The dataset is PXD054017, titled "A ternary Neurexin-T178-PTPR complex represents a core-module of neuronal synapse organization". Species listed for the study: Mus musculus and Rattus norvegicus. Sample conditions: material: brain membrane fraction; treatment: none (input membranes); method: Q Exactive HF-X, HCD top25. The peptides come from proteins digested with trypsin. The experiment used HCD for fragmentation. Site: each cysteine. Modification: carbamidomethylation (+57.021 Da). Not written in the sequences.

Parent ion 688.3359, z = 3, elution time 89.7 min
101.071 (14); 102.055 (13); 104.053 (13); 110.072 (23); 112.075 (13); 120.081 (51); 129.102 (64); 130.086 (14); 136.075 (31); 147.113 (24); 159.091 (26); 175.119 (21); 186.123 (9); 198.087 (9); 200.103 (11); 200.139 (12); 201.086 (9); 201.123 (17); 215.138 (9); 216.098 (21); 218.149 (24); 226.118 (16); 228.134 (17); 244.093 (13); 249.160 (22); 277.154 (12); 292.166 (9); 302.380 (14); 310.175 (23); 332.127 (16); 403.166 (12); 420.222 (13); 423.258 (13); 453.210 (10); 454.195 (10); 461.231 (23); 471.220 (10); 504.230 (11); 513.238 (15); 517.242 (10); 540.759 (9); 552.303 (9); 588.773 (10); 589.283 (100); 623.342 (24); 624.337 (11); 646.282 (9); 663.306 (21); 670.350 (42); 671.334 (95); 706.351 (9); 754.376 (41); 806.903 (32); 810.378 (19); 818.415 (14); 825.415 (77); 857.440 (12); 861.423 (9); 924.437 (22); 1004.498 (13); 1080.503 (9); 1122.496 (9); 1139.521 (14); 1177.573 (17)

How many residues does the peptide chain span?
Residue count: 17.

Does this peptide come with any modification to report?
No, none.

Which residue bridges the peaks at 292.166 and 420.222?
Measured gap 128.056 versus residue mass 128.059: a match to glutamine (Q).

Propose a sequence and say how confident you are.
KYQNEFNTNVAMAEIYK 0.99

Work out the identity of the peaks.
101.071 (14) [Imm-Q]; 102.055 (13) [Imm-E]; 104.053 (13) [Imm-M]; 110.072 (23) [none]; 112.075 (13) [none]; 120.081 (51) [Imm-F]; 129.102 (64) [y1-H2O]; 130.086 (14) [y1-NH3]; 136.075 (31) [Imm-Y]; 147.113 (24) [y1]; 159.091 (26) [none]; 175.119 (21) [none]; 186.123 (9) [none]; 198.087 (9) [none]; 200.103 (11) [none]; 200.139 (12) [none]; 201.086 (9) [none]; 201.123 (17) [none]; 215.138 (9) [none]; 216.098 (21) [none]; 218.149 (24) [none]; 226.118 (16) [none]; 228.134 (17) [none]; 244.093 (13) [none]; 249.160 (22) [none]; 277.154 (12) [none]; 292.166 (9) [b2]; 302.380 (14) [none]; 310.175 (23) [y2]; 332.127 (16) [int(MAE)]; 403.166 (12) [int(AMAE)]; 420.222 (13) [b3]; 423.258 (13) [y3]; 453.210 (10) [none]; 454.195 (10) [b7-NH3(2+)]; 461.231 (23) [none]; 471.220 (10) [none]; 504.230 (11) [b8-H2O(2+)]; 513.238 (15) [b8(2+)]; 517.242 (10) [b4-NH3]; 540.759 (9) [none]; 552.303 (9) [y4]; 588.773 (10) [none]; 589.283 (100) [none]; 623.342 (24) [y5]; 624.337 (11) [y5 iso1]; 646.282 (9) [b5-NH3]; 663.306 (21) [b5]; 670.350 (42) [none]; 671.334 (95) [none]; 706.351 (9) [none]; 754.376 (41) [y6]; 806.903 (32) [none]; 810.378 (19) [b6]; 818.415 (14) [none]; 825.415 (77) [y7]; 857.440 (12) [none]; 861.423 (9) [none]; 924.437 (22) [b7]; 1004.498 (13) [none]; 1080.503 (9) [none]; 1122.496 (9) [b9-NH3]; 1139.521 (14) [b9]; 1177.573 (17) [none]

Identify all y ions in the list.
y1, y2, y3, y4, y5, y6 and y7.

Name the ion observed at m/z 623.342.
The identity of the m/z 623.342 peak is y5: the last 5 residues (AEIYK), charge 1+.

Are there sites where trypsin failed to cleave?
No cut occurred after K1, so the count is 1.

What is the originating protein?
Plexin-D1 (Plxnd1, Q3UH93, Mus musculus), residues 1863 to 1879 (shared; other genes: 2).